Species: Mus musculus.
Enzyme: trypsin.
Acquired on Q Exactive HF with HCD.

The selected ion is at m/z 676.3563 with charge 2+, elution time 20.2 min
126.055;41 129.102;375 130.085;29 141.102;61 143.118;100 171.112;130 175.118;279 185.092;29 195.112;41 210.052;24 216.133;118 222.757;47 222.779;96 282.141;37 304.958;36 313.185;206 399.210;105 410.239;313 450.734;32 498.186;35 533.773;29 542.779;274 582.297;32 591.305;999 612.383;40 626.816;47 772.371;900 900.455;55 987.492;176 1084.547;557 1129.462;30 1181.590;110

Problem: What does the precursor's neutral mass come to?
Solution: 1350.698 Da, which is the difference m/z − 1.00728 multiplied by 2.

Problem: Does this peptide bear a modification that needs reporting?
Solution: None to report.

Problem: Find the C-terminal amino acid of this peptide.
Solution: Arginine, R.

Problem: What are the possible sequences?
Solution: VAPPSKPFESHR
Posterior probability: 99%
Next best: none found

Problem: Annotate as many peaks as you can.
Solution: y10++ at 591.305; y6 at 772.371; y9 at 1084.547; internal-PPSK at 410.239; y1 at 175.118; y9++ at 542.779; internal-PSK at 313.185; y8 at 987.492; b2 at 171.112; internal-SK at 216.133; y10 at 1181.590; y3 at 399.210; a2 at 143.118; y7 at 900.455; y11++ at 626.816; internal-PP at 195.112; internal-PPS at 282.141; y7++ at 450.734; y10-H2O++ at 582.297; internal-PS at 185.092; y9-H2O++ at 533.773

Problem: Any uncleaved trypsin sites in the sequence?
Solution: None present.

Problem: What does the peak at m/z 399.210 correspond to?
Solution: The ion at m/z 399.210 is y3, corresponding to the last 3 residues (SHR), charge 1+.

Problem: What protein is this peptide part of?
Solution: Protein NPAT (Npat, Q8BMA5), residues 1046 to 1057.